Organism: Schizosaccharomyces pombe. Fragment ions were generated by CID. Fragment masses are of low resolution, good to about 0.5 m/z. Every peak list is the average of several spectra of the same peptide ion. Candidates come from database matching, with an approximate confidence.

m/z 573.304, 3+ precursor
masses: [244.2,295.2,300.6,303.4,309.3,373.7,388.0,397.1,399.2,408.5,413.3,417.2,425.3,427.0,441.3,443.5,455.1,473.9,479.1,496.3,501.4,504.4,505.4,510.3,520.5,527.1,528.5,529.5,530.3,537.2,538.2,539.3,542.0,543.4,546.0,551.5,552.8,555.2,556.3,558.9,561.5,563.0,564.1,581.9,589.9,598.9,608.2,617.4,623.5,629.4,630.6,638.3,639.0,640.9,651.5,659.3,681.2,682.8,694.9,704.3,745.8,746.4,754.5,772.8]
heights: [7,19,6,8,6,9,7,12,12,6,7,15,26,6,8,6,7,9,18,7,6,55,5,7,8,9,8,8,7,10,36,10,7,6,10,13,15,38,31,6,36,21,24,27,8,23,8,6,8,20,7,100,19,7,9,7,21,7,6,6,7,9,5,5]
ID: ESLIISLEESLSNQR (0.99)
PTMs: none
Molecular formula: C72H124N20O28
Backbone bonds with an ion: 9 of 14
Protein match: Sporulation-specific protein 15 (spo15, Q10411)
Residues the ladder does not order: E1-L3, L7-E9, Q14-R15
Fragment assignments:
638.3	y11 2+
504.4	y4
538.2	y9 2+
581.9	y10 2+
425.3	b4-H2O
598.9	b11-H2O 2+
417.2	y3 or y7 2+
551.5	b10 2+
399.2	y3-H2O
651.5	b12 2+
303.4	y2
694.9	y12 2+
704.3	y6
617.4	y5
505.4	y4 13C